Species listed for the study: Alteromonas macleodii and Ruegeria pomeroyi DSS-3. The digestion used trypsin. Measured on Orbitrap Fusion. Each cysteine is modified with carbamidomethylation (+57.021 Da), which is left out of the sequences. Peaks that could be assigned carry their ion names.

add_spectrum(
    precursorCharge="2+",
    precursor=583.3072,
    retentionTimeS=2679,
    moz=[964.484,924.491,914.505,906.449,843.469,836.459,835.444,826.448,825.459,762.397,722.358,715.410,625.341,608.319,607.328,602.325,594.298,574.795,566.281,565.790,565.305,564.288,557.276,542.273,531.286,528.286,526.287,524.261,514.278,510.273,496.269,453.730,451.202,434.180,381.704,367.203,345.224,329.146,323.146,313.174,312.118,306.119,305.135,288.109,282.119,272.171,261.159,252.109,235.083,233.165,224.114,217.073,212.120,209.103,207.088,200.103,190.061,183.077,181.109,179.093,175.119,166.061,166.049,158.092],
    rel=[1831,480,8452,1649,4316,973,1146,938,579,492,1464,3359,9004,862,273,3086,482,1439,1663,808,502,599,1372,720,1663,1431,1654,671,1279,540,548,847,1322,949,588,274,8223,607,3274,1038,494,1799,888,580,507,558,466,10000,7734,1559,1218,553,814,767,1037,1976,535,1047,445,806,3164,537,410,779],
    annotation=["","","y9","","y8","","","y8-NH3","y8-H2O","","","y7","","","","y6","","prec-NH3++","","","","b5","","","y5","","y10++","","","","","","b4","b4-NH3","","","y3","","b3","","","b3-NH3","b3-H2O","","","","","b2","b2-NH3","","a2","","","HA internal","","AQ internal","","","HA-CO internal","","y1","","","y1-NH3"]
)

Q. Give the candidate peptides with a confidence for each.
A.
#1 NHAQLAADGIR, confident